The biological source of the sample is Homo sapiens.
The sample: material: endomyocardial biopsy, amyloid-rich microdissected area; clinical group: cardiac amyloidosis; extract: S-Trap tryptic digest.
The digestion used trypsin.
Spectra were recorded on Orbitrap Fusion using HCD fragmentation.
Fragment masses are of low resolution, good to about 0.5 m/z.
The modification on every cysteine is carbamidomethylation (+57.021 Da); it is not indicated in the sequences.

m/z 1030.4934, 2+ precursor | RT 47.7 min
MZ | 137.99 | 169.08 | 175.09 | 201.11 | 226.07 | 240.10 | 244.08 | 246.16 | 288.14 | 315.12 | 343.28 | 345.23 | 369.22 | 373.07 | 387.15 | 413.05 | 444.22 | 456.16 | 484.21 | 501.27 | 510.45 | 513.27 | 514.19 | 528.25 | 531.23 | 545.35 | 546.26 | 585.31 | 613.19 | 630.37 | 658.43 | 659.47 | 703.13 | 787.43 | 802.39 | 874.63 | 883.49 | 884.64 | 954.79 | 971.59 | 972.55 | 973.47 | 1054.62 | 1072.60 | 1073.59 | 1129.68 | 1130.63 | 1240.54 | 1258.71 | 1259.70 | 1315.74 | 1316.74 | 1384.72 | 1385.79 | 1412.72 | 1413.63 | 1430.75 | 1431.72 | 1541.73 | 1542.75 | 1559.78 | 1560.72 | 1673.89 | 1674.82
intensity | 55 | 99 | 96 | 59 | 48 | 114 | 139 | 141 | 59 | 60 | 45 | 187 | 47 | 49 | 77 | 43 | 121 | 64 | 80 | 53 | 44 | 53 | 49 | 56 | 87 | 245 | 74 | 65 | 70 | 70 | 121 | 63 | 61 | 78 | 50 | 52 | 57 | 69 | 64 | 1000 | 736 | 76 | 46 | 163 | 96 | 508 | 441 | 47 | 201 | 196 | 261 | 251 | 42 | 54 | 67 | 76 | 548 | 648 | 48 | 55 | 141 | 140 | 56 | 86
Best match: VSAENEN(deam)GEGTPSEITVVAR [0.95]
Modified residues: deamidation on N7; Calculated monoisotopic mass: 2058.9706 Da; Precursor error: +0.8 ppm; Share of listed intensity explained: 76%; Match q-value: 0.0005; Organism: Homo sapiens; Neutral mass: 2058.972 Da; Order not shown by the fragments: V1-E4
Interpreted peaks: 175.09: y1, 246.16: y2, 345.23: y3, 444.22: y4, 545.35: y5, 658.43: y6, 787.43: y7, 874.63: y8, 971.59: y9, 1072.60: y10, 1129.68: y11, 1258.71: y12, 1315.74: y13, 1430.75: y14, 1559.78: y15, 1673.89: y16, 387.15: b4, 501.27: b5, 630.37: b6, 802.39: b8, 1054.62: y10-H2O, 1412.72: y14-H2O, 1413.63: y14-NH3, 1541.73: y15-H2O, 1542.75: y15-NH3, 169.08: b2-H2O, 240.10: b3-H2O, 369.22: b4-H2O, 484.21: b5-NH3, 613.19: b6-NH3, 546.26: y5 isotope, 659.47: y6 isotope, 972.55: y9 isotope, 1073.59: y10 isotope, 1130.63: y11 isotope, 1259.70: y12 isotope, 1316.74: y13 isotope, 1560.72: y15 isotope